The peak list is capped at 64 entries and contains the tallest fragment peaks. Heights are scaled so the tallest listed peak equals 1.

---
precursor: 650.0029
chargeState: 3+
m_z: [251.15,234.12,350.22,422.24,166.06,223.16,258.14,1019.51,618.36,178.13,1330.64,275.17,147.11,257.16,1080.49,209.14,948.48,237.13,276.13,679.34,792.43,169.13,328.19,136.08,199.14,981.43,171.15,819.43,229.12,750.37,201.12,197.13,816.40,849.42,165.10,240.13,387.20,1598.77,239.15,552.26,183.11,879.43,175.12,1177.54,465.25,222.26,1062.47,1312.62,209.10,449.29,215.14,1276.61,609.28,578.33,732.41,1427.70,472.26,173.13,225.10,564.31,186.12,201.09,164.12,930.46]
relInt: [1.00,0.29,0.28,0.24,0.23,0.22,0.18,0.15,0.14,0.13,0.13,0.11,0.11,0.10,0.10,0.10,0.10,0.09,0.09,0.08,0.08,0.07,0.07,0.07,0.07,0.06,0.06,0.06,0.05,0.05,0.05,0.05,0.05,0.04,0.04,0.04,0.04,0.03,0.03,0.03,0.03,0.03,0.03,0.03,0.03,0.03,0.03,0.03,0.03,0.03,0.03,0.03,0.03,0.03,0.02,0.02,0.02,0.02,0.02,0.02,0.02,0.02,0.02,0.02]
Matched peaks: 147.11 y1 +K, 275.17 y2 +Q, 422.24 y3 +F, 618.36 y5 +PV, 732.41 y6 +N, 819.43 y7 +S, 948.48 y8 +E, 1019.51 y9 +A, 1598.77 y14, 849.42 y15^2+ +V, 251.15 b2 +LH, 350.22 b3 +V, 449.29 b4 +V, 578.33 b5 +E, 792.43 b7 +VD, 465.25 b8^2+ +H, 1330.64 b12, 1427.70 b13 +P, 257.16 y2-H2O, 258.14 y2-NH3, 930.46 y8-H2O, 1312.62 b12-H2O, 223.16 a2, 169.13 int(PV-CO), 171.15 int(VV-CO), 197.13 int(PV), 199.14 int(VV), 201.09 int(AE), 201.12 int(VE-CO), 209.10 int(HA), 209.14 int(HV-CO), 229.12 int(VE), 237.13 int(HV), 276.13 int(FQ), 328.19 int(VVE), 472.26 int(PVFQ)
Peptide call: LHVVEVDHAESNPVFQK, probability 99%
Theoretical neutral mass: 1946.9850 Da
Precursor mass error: +0.9 ppm
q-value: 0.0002

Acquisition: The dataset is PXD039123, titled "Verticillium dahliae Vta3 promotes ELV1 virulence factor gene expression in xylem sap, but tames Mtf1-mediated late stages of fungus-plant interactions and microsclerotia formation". Origin (species): Verticillium dahliae JR2. Conditions of this sample: strain: JR2; material: mycelium; medium: potato dextrose medium; time: 5 days growth; extract: GFP-Trap pull-down eluate. Proteolysis: trypsin. Source instrument: Q Exactive HF. Multiply charged fragments may be listed at their singly charged m/z, since the data were charge-deconvoluted.